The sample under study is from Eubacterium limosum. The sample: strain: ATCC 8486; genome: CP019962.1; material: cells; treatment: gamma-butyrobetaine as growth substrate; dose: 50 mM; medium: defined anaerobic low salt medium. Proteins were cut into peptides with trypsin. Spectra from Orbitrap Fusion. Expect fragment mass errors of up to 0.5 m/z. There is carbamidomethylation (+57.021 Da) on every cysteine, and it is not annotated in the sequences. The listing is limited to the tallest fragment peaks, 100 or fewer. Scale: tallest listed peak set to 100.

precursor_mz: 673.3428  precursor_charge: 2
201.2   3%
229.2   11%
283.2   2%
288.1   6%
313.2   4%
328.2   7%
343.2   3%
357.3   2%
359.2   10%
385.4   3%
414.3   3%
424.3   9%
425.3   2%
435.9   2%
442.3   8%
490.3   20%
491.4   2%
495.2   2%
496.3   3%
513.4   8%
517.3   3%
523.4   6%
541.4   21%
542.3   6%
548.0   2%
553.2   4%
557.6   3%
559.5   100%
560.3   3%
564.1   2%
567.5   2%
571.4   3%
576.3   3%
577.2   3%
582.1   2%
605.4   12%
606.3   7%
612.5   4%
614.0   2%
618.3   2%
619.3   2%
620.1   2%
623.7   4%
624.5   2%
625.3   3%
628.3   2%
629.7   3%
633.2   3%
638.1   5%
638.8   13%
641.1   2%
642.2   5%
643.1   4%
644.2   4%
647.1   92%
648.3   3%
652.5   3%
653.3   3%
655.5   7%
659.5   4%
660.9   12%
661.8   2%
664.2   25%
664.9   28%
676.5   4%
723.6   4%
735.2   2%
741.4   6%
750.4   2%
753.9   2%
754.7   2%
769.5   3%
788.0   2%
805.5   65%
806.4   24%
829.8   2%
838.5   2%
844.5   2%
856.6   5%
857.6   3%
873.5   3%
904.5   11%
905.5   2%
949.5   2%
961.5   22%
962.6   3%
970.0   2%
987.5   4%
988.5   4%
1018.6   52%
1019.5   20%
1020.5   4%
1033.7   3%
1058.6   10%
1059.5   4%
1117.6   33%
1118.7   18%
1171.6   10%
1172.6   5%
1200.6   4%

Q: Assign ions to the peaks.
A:
201.2  a2
229.2  b2
288.1  y2
328.2  b3
359.2  y3
414.3  a5
424.3  b5-H2O
425.3  b5-H2O isotope
442.3  b5
490.3  y4
491.4  y4 isotope
523.4  b6-H2O
541.4  b6
542.3  b6 isotope
559.5  y11^2+
605.4  y5
664.2  parent-H2O^2+
676.5  y6
741.4  b8
805.5  y7
806.4  y7 isotope
856.6  b9
857.6  b9 isotope
904.5  y8
905.5  y8 isotope
961.5  y9
962.6  y9 isotope
987.5  b10
1018.6  y10
1019.5  y10 isotope
1058.6  b11
1059.5  b11 isotope
1117.6  y11
1118.7  y11 isotope
1171.6  b12
1172.6  b12 isotope

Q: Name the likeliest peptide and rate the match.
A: VEVGGVEADMAIR
Confidence: 0.99

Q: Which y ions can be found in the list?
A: y2, y3, y4, y5, y6, y7, y8, y9, y10 and y11.

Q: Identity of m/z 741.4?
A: At m/z 741.4: b8, corresponding to the first 8 residues (VEVGGVEA), charge 1+.